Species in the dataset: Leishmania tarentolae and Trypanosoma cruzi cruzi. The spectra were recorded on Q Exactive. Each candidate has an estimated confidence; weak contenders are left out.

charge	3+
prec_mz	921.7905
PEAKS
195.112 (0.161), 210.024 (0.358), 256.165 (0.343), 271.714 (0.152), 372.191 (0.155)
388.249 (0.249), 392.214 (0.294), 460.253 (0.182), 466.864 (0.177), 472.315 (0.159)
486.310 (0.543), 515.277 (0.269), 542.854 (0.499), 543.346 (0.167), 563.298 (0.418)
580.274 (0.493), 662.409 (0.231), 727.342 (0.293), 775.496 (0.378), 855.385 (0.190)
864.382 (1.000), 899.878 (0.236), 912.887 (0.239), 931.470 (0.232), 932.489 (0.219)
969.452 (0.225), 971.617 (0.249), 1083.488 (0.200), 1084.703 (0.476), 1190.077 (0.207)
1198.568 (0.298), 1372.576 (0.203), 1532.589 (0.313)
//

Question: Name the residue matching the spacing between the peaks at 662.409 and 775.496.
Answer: Difference 113.087, in line with leucine or isoleucine (L/I) (residue mass 113.084).

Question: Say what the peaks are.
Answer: 486.31 is b9 2+ | 542.85 is b10 2+ | 580.27 is y6 | 1084.70 is b10 | 775.50 is b7 | 256.17 is b3 | 1532.59 is y13 | 392.21 is y4 | 727.34 is y7 | 388.25 is b7 2+ | 971.62 is b9 | 662.41 is b6 | 969.45 is y9 | 1372.58 is y12 | 1083.49 is y10 | 543.35 is b10 2+ 13C

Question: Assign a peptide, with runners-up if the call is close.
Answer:
#1 IAAIHRIPVIFC[Carbamidomethyl]C[Carbamidomethyl]ENNQFGMGTSK [99%]

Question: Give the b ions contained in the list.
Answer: b3, b6, b7, b9 and b10.

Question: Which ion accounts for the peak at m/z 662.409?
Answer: The ion at m/z 662.409 is b6, corresponding to the first 6 residues (IAAIHR), charge 1+.

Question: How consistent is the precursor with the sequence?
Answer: Taking 921.7891 as the calculated m/z, the error equals +1.5 ppm.

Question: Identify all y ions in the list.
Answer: y4, y6, y7, y9, y10, y12 and y13.